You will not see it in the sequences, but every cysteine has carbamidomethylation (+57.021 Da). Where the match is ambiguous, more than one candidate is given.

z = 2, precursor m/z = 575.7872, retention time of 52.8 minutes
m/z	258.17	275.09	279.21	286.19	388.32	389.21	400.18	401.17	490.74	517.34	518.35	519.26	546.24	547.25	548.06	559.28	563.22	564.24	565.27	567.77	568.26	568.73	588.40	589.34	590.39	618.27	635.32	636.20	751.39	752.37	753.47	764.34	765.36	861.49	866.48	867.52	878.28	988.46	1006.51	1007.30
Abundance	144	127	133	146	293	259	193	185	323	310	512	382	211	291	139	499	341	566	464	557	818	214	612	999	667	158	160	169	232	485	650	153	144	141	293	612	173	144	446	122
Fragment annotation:
275.09,y2 +QK
388.32,y3 +I
517.34,y4 +E
588.40,y5 +A
751.39,y6 +Y
547.25,y9^2+ +DLN
286.19,b3 +GDL
400.18,b4 +N
563.22,b5 +Y
546.24,b5-17
258.17,a3 or y2-17
567.77,precursor-17^2+
Suggested sequence: GDLNYAEIQK, 0.99
Mass error: -5.9 ppm | Explained intensity: 26% | Protein: ADF-H domain-containing protein (AB1Y20_012498, A0AB34ILJ6) | Location: 137-146 | Taxon: Prymnesium parvum

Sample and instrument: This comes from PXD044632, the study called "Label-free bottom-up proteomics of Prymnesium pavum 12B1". Taxon: Prymnesium parvum. Conditions of this sample: strain: 12B1; material: lyophilized cell pellet; extract: tryptic peptides (urea/SDS lysate). Cleavage enzyme: trypsin. For these measurements the instrument was Orbitrap Fusion and fragmentation was done by CID. Fragment m/z values are accurate only to about 0.5.